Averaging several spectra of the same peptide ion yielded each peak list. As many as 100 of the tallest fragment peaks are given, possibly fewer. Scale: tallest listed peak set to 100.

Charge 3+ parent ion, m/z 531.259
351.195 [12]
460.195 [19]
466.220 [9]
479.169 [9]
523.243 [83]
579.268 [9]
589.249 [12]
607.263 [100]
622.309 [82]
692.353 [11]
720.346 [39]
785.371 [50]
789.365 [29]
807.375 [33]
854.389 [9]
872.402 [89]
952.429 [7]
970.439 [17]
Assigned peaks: 351.20 (y3), 460.20 (b4), 466.22 (y4), 479.17 (internal-N(deam)TDF), 523.24 (y5), 579.27 (a5), 589.25 (b5-18), 607.26 (b5), 622.31 (y6), 692.35 (a6), 720.35 (b6), 785.37 (y7), 789.37 (b7-18), 807.38 (b7), 854.39 (y8-18), 872.40 (y8), 952.43 (b8-18), 970.44 (b8)
Top candidate: KN(deam)TDFISYVGDGFK, probability 0.99
Modifications: deamidation on N2
Molecular formula: C73H106N16O24
Matched intensity: 100%
Bond coverage: 8 of 13

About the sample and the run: organism=Zea mays. Fragmentation: CID.